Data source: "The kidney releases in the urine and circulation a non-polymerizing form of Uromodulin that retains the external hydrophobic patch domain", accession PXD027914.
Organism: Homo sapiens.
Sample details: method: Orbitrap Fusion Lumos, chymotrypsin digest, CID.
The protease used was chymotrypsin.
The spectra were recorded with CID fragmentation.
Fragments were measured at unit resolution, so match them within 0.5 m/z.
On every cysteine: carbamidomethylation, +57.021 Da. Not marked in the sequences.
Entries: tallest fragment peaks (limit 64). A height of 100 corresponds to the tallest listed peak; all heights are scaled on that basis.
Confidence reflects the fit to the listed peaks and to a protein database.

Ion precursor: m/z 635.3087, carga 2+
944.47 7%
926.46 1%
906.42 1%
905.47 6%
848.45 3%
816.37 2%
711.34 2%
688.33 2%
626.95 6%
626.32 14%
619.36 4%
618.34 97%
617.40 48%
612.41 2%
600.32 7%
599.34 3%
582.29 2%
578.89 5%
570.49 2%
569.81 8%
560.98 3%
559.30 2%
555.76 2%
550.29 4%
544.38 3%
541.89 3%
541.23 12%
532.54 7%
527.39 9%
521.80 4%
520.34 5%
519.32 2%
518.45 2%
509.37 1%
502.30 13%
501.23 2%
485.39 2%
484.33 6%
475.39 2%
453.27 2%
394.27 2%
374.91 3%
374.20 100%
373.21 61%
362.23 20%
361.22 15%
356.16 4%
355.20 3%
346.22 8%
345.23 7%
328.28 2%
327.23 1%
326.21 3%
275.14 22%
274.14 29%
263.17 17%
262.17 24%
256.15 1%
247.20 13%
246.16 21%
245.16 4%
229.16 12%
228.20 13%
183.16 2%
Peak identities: 326.21 -> y3 +HGL, 582.29 -> y5 +QQ, 711.34 -> y6 +E, 356.16 -> y6++, 848.45 -> y7 +H, 905.47 -> y8 +G, 521.80 -> y9++ +H, 550.29 -> y10++ +G, 228.20 -> b3 +GLG, 559.30 -> b6 +HGH, 688.33 -> b7 +E, 816.37 -> b8 +Q, 944.47 -> b9 +Q, 541.23 -> b6-H2O or b10++, 626.32 -> parent-H2O++, 906.42 -> y8 13C
Putative IDs:
1) GLGHGHEQQHGL	0.90
Monoisotopic mass: 1268.6010 Da; Precursor error: +1.4 ppm; Share of listed intensity explained: 12%; Backbone bonds with an ion: 8 of 11; Protein: Kininogen-1 (KNG1, P01042); Position in protein: 460-471; Cleavage: one end was not made by the enzyme